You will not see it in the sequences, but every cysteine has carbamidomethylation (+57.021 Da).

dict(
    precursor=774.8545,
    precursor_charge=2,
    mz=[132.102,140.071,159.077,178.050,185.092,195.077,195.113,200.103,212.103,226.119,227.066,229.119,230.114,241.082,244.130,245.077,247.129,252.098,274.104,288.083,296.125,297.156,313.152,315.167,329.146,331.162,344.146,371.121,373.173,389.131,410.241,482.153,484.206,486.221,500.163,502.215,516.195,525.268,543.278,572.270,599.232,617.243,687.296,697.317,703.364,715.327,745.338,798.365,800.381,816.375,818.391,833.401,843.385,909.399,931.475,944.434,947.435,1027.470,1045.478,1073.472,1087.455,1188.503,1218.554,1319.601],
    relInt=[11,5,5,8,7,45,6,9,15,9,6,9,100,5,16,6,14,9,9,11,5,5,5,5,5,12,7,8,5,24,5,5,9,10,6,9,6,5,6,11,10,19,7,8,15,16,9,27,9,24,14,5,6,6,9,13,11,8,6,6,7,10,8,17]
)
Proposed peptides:
1. TGDDLDKAQEDLSAA (prob. 50%)
2. TQTGDDLDKAQEDL (prob. 40%)
Peak labels, assuming the first: 159.077: b2+, 200.103: internal AQ, 227.066: internal ED-H2O, 229.119: internal DL, 230.114: y3-H2O+, 244.130: internal DK, 245.077: internal ED, 274.104: b3+, 288.083: internal GDD, 315.167: internal DKA, 329.146: internal AQE, 344.146: internal DDL, 371.121: b4-H2O+, 373.173: b7++, 389.131: b4+, 484.206: b5-H2O+, 486.221: internal QEDL, 502.215: b5+, 599.232: b6-H2O+, 617.243: b6+, 715.327: y7-H2O+, 745.338: b7+, 798.365: b8-H2O+, 816.375: b8+, 944.434: b9+, 1045.478: a10+, 1073.472: b10+, 1188.503: b11+

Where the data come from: Material from Caenorhabditis elegans was analysed. Sample details: strain: syp-4::ha(ie29); gfp::cosa-1(meIs8); genotype: HA-tagged SYP-4, GFP-tagged COSA-1; material: meiotic nuclei from germline; time: young adult (48 hours after L1); medium: peptone-enriched nematode growth medium with E. coli OP50; treatment: bait: anti-HA antibody (SYP-4::HA); extract: anti-HA immunoprecipitation, in-gel digestion. Digestion enzyme: chymotrypsin.